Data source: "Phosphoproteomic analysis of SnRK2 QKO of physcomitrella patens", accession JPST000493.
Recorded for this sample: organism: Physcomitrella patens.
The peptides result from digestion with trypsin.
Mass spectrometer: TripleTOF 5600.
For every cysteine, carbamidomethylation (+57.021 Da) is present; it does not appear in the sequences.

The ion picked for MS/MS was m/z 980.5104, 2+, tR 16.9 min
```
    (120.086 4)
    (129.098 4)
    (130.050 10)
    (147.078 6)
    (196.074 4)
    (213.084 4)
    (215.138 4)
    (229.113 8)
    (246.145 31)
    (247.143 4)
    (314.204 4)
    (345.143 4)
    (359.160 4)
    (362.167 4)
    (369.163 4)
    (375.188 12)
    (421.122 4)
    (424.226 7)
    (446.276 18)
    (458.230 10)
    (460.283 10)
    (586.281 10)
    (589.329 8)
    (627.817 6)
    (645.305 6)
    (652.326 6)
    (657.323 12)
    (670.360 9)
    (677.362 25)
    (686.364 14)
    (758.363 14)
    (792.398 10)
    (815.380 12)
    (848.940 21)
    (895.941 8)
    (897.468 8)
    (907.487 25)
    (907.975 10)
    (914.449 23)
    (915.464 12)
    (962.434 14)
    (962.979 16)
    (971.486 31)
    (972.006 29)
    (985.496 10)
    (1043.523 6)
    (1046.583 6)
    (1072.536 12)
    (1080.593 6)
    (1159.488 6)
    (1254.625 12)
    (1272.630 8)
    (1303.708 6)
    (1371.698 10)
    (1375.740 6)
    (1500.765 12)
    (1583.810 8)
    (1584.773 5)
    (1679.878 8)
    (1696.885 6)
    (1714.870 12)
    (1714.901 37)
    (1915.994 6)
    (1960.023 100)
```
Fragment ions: y1 +Q (147.078), y2 +V (246.145), y4 +TI (460.283), y5 +E (589.329), y10 (1046.583), y13 +TGV (1303.708), b3 +QTD (345.143), b4 +I (458.230), b5 +Q (586.281), b6 +A (657.323), b7 +T (758.363), b8 +G (815.380), b9 +V (914.449), b10 +A (985.496), b11 +S (1072.536), b13 +SL (1272.630), b14 +V (1371.698), b15 +E (1500.765), b17 +TI (1714.901), y1-NH3 (130.050), b2-NH3 (213.084), b13-H2O (1254.625), b16-H2O (1583.810), b16-NH3 (1584.773), b17-H2O (1696.885), prec-NH3++ (972.006), prec (1960.023), internal TI (215.138)
Peptide call: QTDIQATGVASSLVETIVQ
Probability correct: 0.98
Modified residues: none
Theoretical neutral mass: 1959.0161 Da
Intensity explained: 55%
Bond coverage: 14 of 18
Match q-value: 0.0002
Precursor neutral mass: 1959.006 Da
Order not fixed by the main ion series: Q1-D3, S12-L13, T16-I17